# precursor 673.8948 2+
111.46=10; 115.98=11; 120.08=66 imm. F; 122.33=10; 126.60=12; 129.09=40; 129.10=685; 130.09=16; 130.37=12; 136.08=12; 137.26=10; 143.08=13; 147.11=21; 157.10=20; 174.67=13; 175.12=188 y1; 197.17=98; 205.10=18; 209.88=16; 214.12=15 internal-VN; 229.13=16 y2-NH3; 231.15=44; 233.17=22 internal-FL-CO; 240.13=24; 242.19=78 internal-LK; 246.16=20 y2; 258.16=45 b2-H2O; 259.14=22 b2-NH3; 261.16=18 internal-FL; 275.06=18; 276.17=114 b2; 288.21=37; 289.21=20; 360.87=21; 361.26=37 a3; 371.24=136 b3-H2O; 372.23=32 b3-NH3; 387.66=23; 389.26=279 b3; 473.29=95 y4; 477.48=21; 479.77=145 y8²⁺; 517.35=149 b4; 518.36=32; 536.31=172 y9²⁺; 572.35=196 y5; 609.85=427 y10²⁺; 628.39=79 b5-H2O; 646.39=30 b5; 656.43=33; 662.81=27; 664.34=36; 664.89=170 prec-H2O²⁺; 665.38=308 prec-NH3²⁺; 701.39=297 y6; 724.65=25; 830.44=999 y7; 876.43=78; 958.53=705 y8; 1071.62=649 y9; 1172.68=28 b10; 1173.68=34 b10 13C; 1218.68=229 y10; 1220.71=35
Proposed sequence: KFLKEEVNIAR
Confidence: 99%
Mods: none; Calculated mass: 1345.7718 Da; Precursor error: +2.4 ppm; Intensity explained: 80%; Species: Homo sapiens; Measured neutral mass: 1345.775 Da; Residues whose order the peaks leave open: N8-I9

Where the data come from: Biological source: Homo sapiens. The fragments were produced by HCD.